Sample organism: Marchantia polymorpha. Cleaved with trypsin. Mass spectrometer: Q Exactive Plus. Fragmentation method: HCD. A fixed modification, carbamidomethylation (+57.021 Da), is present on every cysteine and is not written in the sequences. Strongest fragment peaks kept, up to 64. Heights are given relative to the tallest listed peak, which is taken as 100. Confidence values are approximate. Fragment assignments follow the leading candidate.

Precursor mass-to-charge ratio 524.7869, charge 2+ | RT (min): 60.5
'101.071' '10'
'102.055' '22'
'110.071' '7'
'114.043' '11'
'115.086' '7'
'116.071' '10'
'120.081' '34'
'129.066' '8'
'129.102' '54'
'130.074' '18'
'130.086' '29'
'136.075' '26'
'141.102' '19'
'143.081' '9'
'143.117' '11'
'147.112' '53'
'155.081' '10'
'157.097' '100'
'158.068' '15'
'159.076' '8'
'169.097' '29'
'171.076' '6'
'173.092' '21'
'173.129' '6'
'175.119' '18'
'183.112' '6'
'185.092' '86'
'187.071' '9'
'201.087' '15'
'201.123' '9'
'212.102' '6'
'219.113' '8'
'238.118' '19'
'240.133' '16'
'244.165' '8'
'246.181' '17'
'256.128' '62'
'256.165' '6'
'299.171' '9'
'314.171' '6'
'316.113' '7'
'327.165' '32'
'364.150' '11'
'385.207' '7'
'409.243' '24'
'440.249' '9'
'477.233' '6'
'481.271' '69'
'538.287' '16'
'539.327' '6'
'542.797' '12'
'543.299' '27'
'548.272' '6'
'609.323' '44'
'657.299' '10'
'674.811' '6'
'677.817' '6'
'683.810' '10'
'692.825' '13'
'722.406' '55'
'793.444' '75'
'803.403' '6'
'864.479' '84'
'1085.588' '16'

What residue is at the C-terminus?
Lysine (K).

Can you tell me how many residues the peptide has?
Length: 10 residues.

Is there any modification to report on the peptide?
None.

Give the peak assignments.
147.112 → y1 +K
246.181 → y2 +V
409.243 → y3 +Y
538.287 → y4 +E
609.323 → y5 +A
722.406 → y6 +L
793.444 → y7 +A
864.479 → y8 +A
481.271 → y9²⁺ +P
185.092 → b2 +SP
256.128 → b3 +A
327.165 → b4 +A
440.249 → b5 +L
129.102 → y1-H2O
130.086 → y1-NH3
238.118 → b3-H2O
157.097 → a2
299.171 → a4
115.086 → internal AA-CO
141.102 → internal PA-CO
143.081 → internal AA
169.097 → internal PA
173.092 → internal AE-CO
201.087 → internal AE
240.133 → internal PAA
256.165 → internal AAL
314.171 → internal LAE
364.150 → internal AEY
385.207 → internal ALAE
477.233 → internal LAEY
102.055 → Imm-E
136.075 → Imm-Y

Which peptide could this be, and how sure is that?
{"SPAALAEYVK": "very strong, 99%"}